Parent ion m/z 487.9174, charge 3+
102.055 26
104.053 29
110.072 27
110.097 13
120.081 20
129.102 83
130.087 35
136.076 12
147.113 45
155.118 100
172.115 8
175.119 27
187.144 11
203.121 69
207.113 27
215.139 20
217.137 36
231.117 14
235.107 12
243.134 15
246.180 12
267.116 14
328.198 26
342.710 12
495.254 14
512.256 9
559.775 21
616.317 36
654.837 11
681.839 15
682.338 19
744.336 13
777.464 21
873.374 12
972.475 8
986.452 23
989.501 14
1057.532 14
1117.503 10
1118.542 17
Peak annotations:
mz,ion
147.113,y1 +K
246.180,y2 +V
989.501,y8
495.254,y8++
1118.542,y9 +E
559.775,y9++
616.317,y10++ +L
681.839,y11++ +M
231.117,b2 +VM
129.102,y1-H2O
130.087,y1-NH3
972.475,y8-NH3
203.121,a2
102.055,immonium E
104.053,immonium M
682.338,y11++ isotope
Top candidate: VMLESEREQNVK
Certainty: confident, 99%
Formula: C60H104N18O22S | Intensity explained: 48% | Cleavages seen: 6 of 11 | Source protein: Transport and Golgi organization protein 1 homolog (MIA3, Q5JRA6) | Measured neutral mass: 1460.730 Da | Order taken from the database: S5-N10

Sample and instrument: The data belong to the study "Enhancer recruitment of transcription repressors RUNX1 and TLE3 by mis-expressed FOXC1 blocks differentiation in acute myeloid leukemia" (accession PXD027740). The specimen is from Homo sapiens. Proteins were subjected to digestion with trypsin. Instrument and fragmentation method: Q Exactive, HCD.